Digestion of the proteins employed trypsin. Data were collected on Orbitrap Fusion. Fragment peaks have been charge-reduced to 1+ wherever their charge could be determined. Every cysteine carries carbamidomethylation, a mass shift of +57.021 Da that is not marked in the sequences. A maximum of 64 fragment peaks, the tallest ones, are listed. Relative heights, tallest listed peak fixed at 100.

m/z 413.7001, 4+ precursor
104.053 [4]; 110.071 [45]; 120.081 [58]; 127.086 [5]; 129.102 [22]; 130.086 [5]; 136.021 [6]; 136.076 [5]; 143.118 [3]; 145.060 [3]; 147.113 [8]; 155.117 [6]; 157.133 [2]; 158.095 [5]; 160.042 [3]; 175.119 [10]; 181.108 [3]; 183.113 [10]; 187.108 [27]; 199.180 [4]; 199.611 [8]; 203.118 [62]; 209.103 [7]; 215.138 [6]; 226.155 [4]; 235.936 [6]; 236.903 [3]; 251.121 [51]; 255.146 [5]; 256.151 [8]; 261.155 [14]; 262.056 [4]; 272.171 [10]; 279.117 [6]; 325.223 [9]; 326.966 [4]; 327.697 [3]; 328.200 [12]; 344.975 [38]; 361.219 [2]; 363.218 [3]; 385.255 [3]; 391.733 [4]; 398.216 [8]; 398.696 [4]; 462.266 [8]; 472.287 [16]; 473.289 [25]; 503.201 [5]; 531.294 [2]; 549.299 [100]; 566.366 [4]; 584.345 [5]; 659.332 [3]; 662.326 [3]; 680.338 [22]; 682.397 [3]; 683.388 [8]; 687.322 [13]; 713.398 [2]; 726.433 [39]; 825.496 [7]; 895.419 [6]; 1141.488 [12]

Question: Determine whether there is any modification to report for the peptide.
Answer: Nope.

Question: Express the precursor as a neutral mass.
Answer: Taking the proton mass 1.00728 off the m/z and then multiplying by 4 gives 1650.771 Da.

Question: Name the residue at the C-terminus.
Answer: Lysine, i.e. K.

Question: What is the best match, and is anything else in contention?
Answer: GRECIAHAMDIHGGK (very high)

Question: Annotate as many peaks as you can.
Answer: H immonium = 110.071, y2-NH3 = 187.108, y1-H2O = 129.102, y3 = 261.155, b6 = 687.322, b10 = 1141.488, y4²⁺ = 199.611, y1 = 147.113, y4 = 398.216, y5²⁺ = 256.151, b8 = 895.419, b4 = 503.201, y1-NH3 = 130.086, M immonium = 104.053, a6 = 659.332